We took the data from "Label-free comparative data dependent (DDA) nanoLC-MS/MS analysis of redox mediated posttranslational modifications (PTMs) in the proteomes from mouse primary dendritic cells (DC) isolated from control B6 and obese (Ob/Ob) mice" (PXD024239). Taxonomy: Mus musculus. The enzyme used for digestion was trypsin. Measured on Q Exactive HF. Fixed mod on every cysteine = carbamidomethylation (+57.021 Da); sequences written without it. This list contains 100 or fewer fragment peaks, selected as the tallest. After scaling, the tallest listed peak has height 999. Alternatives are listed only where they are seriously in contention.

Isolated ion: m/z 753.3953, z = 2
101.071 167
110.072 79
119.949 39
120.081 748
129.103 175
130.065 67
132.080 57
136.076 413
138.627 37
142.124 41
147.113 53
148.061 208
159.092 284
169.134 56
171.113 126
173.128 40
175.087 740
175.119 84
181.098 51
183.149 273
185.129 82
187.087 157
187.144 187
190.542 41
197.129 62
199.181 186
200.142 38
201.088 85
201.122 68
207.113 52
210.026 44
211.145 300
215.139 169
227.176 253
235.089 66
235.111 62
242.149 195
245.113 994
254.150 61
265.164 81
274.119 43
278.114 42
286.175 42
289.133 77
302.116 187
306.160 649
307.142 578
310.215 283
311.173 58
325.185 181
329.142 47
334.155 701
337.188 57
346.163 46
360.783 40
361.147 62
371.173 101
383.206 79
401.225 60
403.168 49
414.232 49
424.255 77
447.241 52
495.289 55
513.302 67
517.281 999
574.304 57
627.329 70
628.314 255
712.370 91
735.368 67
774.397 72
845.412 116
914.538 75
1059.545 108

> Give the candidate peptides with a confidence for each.
FWLTLAEQPICK
Conf.: very high, 99%

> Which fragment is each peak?
101.071 (Q immonium), 120.081 (F immonium), 129.103 (y1-H2O), 147.113 (y1), 159.092 (W immonium), 286.175 (TLA internal), 289.133 (y2-H2O), 306.160 (a2), 307.142 (y2), 334.155 (b2), 371.173 (PIC internal), 447.241 (b3), 517.281 (y4), 628.314 (y5-NH3), 774.397 (y6), 845.412 (y7), 1059.545 (y9)

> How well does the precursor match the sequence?
m/z (calc) = 753.3947; error = +0.8 ppm.

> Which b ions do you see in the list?
b2 and b3.

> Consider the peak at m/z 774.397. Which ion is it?
The annotation at m/z 774.397 is y6, which stands for the last 6 residues (EQPICK), charge 1+.